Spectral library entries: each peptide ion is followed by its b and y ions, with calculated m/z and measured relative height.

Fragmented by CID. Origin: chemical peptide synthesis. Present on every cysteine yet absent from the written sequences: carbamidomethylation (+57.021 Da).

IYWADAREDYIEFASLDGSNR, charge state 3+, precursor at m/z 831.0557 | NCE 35
277.155	2% (b2)
289.162	6% (y2)
331.167	1% (y6++)
376.194	10% (y3)
410.201	1% (y8++)
433.215	45% (y4)
438.722	1% (b7++)
463.234	1% (b3)
483.736	3% (y9++)
503.243	1% (b8++)
534.271	3% (b4)
548.242	100% (y5)
548.257	100% (y10++)
560.757	2% (b9++)
604.799	3% (y11++)
642.288	9% (b10++)
649.298	2% (b5)
661.326	31% (y6)
686.331	3% (y12++)
698.830	13% (b11++)
720.335	1% (b6)
743.844	1% (y13++)
748.358	70% (y7)
763.352	43% (b12++)
808.365	5% (y14++)
819.396	50% (y8)
872.404	73% (b14++)
876.436	5% (b7)
886.416	1% (y15++)
915.920	44% (b15++)
921.935	2% (y16++)
966.464	18% (y9)
979.448	2% (y17++)
1005.479	5% (b8)
1014.966	4% (y18++)
1029.976	68% (b17++)
1095.506	10% (y10)
1102.003	9% (b19++)
1120.506	1% (b9)
1189.538	2% (y20++)
1208.591	3% (y11)
1283.569	11% (b10)
1371.654	1% (y12)
1396.653	10% (b11)
1525.696	9% (b12)
1615.724	1% (y14)
1743.801	1% (b14)

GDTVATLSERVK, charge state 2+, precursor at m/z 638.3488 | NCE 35
246.181	3% (y2)
274.103	13% (b3)
366.224	1% (y6++)
373.172	4% (b4)
402.282	13% (y3)
416.748	2% (y7++)
444.209	9% (b5)
452.267	11% (y8++)
501.801	18% (y9++)
515.762	2% (b10++)
531.325	11% (y4)
545.257	5% (b6)
552.325	100% (y10++)
565.296	13% (b11++)
618.357	55% (y5)
658.341	6% (b7)
731.441	38% (y6)
745.373	1% (b8)
832.489	56% (y7)
874.415	1% (b9)
903.526	64% (y8)
1002.594	4% (y9)
1030.516	11% (b10)
1103.642	1% (y10)
1129.585	20% (b11)

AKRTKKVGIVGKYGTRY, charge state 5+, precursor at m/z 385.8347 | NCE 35
178.624	1% (b3++)
182.081	2% (y1)
200.139	2% (b2)
220.119	1% (y3++)
229.148	1% (b4++)
238.498	1% (b6+++)
248.629	2% (y4++)
271.520	5% (b7+++)
282.149	1% (y7+++)
290.527	9% (b8+++)
293.195	3% (b5++)
315.171	18% (y8+++)
328.222	100% (b9+++)
330.161	23% (y5++)
338.182	4% (y2)
356.240	2% (b3)
357.243	14% (b6++)
361.245	43% (b10+++)
371.873	7% (y10+++)
380.252	1% (b11+++)
394.208	9% (y6++)
404.896	4% (y11+++)
406.777	9% (b7++)
422.719	79% (y7++)
422.950	79% (b12+++)
435.288	17% (b8++)
439.230	10% (y3)
447.594	7% (y12+++)
457.288	2% (b4)
472.253	93% (y8++)
477.305	7% (b13+++)
490.293	3% (y13+++)
491.830	67% (b9++)
496.251	60% (y4)
496.312	60% (b14+++)
523.975	7% (y14+++)
528.795	7% (y9++)
541.364	22% (b10++)
557.306	19% (y10++)
569.875	34% (b11++)
582.028	1% (b16+++)
585.383	5% (b5)
606.840	6% (y11++)
618.707	1% (y16+++)
633.922	2% (b12++)
659.315	34% (y5)
670.888	2% (y12++)
713.478	1% (b6)
715.454	1% (b13++)
787.410	1% (y6)
794.488	1% (b15++)
812.547	1% (b7)
844.431	2% (y7)
869.568	1% (b8)
927.557	1% (y16++)
943.500	1% (y8)

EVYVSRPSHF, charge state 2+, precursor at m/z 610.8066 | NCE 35
229.118	12% (b2)
303.145	8% (y2)
322.169	2% (y5++)
365.685	4% (y6++)
390.177	3% (y3)
392.182	17% (b3)
415.219	5% (y7++)
416.222	4% (b7++)
459.738	1% (b8++)
487.230	37% (y4)
491.250	3% (b4)
496.751	100% (y8++)
528.267	83% (b9++)
546.285	21% (y9++)
578.282	5% (b5)
643.331	11% (y5)
730.363	71% (y6)
734.383	43% (b6)
829.432	36% (y7)
831.436	2% (b7)
918.468	5% (b8)
992.495	35% (y8)
1055.527	5% (b9)

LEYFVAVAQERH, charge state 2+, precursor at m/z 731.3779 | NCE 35
243.134	7% (b2)
312.178	9% (y2)
370.196	2% (y6++)
406.197	15% (b3)
441.220	12% (y3)
455.249	5% (y8++)
528.783	13% (y9++)
553.266	11% (b4)
569.279	31% (y4)
610.315	69% (y10++)
640.316	81% (y5)
652.334	15% (b5)
653.843	8% (b11++)
674.836	6% (y11++)
723.371	20% (b6)
739.385	32% (y6)
810.422	100% (y7)
822.440	15% (b7)
893.477	9% (b8)
909.490	39% (y8)
1021.535	2% (b9)
1056.558	14% (y9)
1150.578	6% (b10)
1219.622	7% (y10)
1306.679	36% (b11)
1348.664	1% (y11)

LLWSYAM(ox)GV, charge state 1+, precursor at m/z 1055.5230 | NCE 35
322.143	10% (y3)
393.180	13% (y4)
413.255	3% (b3)
500.287	6% (b4)
556.244	31% (y5)
643.276	47% (y6)
663.350	21% (b5)
734.387	72% (b6)
829.355	96% (y7)
881.423	100% (b7)
938.444	51% (b8)
942.439	3% (y8)

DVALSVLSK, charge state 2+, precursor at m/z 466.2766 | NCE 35
147.113	1% (y1)
215.103	31% (b2)
234.145	6% (y2)
267.168	1% (y5++)
286.140	19% (b3)
323.710	1% (y6++)
347.229	13% (y3)
359.229	1% (y7++)
399.224	21% (b4)
408.763	2% (y8++)
446.297	12% (y4)
486.256	7% (b5)
533.329	43% (y5)
585.324	7% (b6)
646.413	24% (y6)
698.408	6% (b7)
717.451	100% (y7)
785.440	3% (b8)
816.519	1% (y8)

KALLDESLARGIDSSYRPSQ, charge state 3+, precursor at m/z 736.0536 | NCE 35
234.108	1% (y2)
244.135	1% (y4++)
271.171	1% (b5++)
313.223	3% (b3)
331.161	2% (y3)
369.182	1% (y6++)
379.208	1% (b7++)
426.307	4% (b4)
470.212	2% (y8++)
471.269	2% (b9++)
487.262	1% (y4)
541.334	7% (b5)
549.319	5% (b10++)
555.265	3% (y10++)
577.830	3% (b11++)
633.315	7% (y11++)
634.372	12% (b12++)
650.326	7% (y5)
668.834	9% (y12++)
670.377	11% (b6)
691.886	25% (b13++)
725.376	4% (y13++)
737.358	1% (y6)
757.409	3% (b7)
768.892	22% (y14++)
778.918	3% (b15++)
824.390	43% (y7)
833.413	43% (y15++)
860.449	2% (b16++)
870.493	3% (b8)
890.927	32% (y16++)
938.500	8% (b17++)
939.417	11% (y8)
941.530	3% (b9)
947.469	53% (y17++)
1004.011	84% (y18++)
1030.542	22% (b19++)
1039.529	100% (y19++)
1052.501	1% (y9)
1097.631	4% (b10)
1109.522	5% (y10)
1154.653	1% (b11)
1265.623	1% (y11)
1267.737	1% (b12)
1336.660	1% (y12)
1382.764	1% (b13)
1469.796	1% (b14)
1536.776	1% (y14)
1719.891	1% (b16)